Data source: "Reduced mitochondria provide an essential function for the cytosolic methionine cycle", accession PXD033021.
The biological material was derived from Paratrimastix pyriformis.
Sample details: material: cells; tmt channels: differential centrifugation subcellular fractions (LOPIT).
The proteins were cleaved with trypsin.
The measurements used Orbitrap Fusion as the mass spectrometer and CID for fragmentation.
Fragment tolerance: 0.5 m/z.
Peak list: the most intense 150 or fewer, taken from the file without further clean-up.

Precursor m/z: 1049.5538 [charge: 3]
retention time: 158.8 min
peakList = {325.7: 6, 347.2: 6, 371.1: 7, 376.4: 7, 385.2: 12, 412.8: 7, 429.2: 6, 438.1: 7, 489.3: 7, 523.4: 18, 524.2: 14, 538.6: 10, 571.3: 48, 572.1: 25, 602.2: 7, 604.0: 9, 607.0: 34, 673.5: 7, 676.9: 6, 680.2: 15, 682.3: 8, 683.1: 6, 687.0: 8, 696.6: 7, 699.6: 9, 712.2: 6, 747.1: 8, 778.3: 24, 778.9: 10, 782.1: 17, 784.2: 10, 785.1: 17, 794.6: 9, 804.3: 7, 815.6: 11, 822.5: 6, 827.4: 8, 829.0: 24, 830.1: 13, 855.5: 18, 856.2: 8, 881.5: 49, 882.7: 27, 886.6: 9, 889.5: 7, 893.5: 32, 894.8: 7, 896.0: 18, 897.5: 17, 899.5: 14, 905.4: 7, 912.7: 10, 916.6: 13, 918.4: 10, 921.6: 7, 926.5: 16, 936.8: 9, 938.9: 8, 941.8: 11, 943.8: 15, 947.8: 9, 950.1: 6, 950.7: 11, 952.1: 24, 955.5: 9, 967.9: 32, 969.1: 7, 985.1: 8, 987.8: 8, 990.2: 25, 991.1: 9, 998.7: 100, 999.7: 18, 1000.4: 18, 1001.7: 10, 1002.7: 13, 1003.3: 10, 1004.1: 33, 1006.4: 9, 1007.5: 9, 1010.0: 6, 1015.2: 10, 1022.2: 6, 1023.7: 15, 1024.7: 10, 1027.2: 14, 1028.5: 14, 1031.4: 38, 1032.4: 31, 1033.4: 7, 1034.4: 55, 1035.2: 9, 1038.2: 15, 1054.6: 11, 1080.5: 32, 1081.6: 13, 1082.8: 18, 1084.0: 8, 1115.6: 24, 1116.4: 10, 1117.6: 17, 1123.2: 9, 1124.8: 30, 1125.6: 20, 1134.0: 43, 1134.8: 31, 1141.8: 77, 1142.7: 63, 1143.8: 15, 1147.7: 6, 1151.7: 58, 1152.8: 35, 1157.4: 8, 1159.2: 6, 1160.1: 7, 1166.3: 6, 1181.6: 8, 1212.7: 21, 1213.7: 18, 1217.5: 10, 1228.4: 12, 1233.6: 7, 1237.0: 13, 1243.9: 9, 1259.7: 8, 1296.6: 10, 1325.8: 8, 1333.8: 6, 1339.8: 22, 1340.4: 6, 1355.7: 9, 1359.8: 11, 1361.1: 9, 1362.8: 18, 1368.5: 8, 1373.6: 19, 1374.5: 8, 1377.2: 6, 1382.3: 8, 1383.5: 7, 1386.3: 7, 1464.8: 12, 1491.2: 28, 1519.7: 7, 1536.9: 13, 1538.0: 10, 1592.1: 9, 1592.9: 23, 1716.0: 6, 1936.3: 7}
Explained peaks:
y1: 376.4
y2: 523.4
y8++: 571.3
y9++: 607.0
y4: 815.6
y13++: 829.0
b8: 881.5
b8 13C: 882.7
y14++: 893.5
y5-NH3: 899.5
y5: 916.6
y15++: 950.1
b18++: 967.9
y6: 987.8
y16++: 998.7
y17++: 1034.4
b10 or b21++: 1080.5
b22++: 1116.4
y19-H2O++ or y8-NH3: 1124.8
y19++: 1134.0
y8: 1141.8
y8 13C: 1142.7
b11: 1151.7
b11 13C: 1152.8
y9: 1212.7
y9 13C: 1213.7
y10: 1359.8
b26++: 1386.3
Sequence: QIEVPAGWAQAPLETPVFAPGATEYFK[+229.1629], 98%
Modified residues: a TMT 6/10/11-plex tag on K27
Calculated mass: 3145.6327 Da
Matched intensity: 38%
Bonds covered: 14 of 26
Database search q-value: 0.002
Source protein: Pyruvate:ferredoxin oxidoreductase (PAPYR_12211, A0ABQ8U3W5)
Precursor neutral mass: 3145.640 Da
Order not shown by the fragments: Q1-W8, A9-Q10, T15-V17, P20-G21, E24-Y25